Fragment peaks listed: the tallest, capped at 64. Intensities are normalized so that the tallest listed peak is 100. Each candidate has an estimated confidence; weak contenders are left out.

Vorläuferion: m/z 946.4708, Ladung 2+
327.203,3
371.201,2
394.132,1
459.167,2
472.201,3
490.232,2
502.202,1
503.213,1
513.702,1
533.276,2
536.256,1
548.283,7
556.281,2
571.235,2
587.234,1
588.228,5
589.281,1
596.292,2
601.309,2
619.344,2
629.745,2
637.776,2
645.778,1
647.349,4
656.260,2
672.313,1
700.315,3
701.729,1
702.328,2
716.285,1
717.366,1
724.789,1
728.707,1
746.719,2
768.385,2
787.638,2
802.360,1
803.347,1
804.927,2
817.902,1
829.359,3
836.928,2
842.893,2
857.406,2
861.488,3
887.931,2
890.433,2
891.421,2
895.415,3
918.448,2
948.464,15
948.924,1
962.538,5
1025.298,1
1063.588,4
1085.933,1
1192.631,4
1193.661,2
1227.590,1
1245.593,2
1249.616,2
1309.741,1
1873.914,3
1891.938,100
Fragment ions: b4 = 472.201 | y4 = 548.283 | b5 = 587.234 | y5 = 647.349 | b6 = 700.315 | y12++ = 768.385 | b7 = 829.359 | y6 = 861.488 | y7 = 962.538 | y8 = 1063.588 | y9 = 1192.631 | b10-H2O = 1227.590 | b10 = 1245.593 | precursor = 1891.938
Putative peptide: LQDDDIETTK(hib)VEMLR
Est. probability: 90%
Mods: hydroxyisobutyrylation on K10 | Elemental formula: C79H134N20O31S | Calculated mass: 1890.9245 Da | Intensity explained: 58% | Backbone bonds with an ion: 9 of 14 | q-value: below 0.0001 | Protein's organism: Mus musculus | Observed mass: 1890.927 Da | Stretches of unproven order: L1-D3, E12-R15

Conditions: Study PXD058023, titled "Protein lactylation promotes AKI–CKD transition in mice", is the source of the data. Source species: Mus musculus. Sample conditions: material: kidney. Digestion of the proteins employed trypsin. Instrument used: timsTOF Pro. Charge deconvolution was applied to those fragments whose charge was readable.